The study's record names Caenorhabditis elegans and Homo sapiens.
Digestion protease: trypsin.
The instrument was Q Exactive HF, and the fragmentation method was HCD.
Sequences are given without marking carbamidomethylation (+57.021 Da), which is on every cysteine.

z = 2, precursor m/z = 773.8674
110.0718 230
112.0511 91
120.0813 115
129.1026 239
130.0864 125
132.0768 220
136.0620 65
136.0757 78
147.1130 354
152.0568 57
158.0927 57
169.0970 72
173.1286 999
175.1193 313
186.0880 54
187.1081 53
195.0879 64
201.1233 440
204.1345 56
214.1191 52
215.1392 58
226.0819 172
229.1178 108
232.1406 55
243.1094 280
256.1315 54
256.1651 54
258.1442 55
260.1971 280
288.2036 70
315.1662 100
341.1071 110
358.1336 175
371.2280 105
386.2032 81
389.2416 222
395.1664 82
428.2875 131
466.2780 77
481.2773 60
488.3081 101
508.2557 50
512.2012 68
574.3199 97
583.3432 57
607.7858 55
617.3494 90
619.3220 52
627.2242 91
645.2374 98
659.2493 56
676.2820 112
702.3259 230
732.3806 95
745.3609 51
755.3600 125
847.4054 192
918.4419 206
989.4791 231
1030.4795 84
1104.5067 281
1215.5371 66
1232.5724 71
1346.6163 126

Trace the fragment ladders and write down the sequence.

The neutral mass calculated from the precursor m/z 773.8674 and charge 2+ is 1545.720 Da.

Reading the y ions from the C-terminus, with water plus a proton (19.018) as the start:
y1 147.1130: +128.0952 = K
y2 260.1971: +113.0841 = L/I
y3 389.2416: +129.0445 = E
y4 488.3081: +99.0665 = V
y5 617.3494: +129.0413 = E
y6 732.3806: +115.0312 = D
y7 847.4054: +115.0248 = D
y8 918.4419: +71.0365 = A
y9 989.4791: +71.0372 = A
y10 1104.5067: +115.0276 = D
y11 1232.5724: +128.0657 = Q
y12 1346.6163: +114.0439 = N
Remaining mass between the last y ion and MH+: 200.11 = possibly L/I + S, or T + V (order not shown)

b fragments, read from the N-terminus, starting with one proton (1.007):
b2 201.1233: +200.1160 = possibly L/I + S, or T + V (order not shown)
b3 315.1662: +114.0429 = N

Reading, N- to C-terminus: (200.1160 Da)NQDAADDEVELK (unresolved stretches are given as masses). Each L may be isoleucine.

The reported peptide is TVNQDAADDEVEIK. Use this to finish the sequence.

TV weighs 200.116, for the gap of 200.1160.
The peptide's calculated mass is 1545.716 Da.

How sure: near certain, 99%
Peak identities:
y1-H2O: 129.1026
y1-NH3: 130.0864
y1: 147.1130
a2: 173.1286
b2: 201.1233
int(VN): 214.1191
int(EV): 229.1178
int(NQ): 243.1094
y2: 260.1971
b3: 315.1662
int(NQD): 358.1336
y3-H2O: 371.2280
y3: 389.2416
y4: 488.3081
y11-H2O^2: 607.7858
y5: 617.3494
y6: 732.3806
y7: 847.4054
y8: 918.4419
y9: 989.4791
y10: 1104.5067
y11-NH3: 1215.5371
y11: 1232.5724
y12: 1346.6163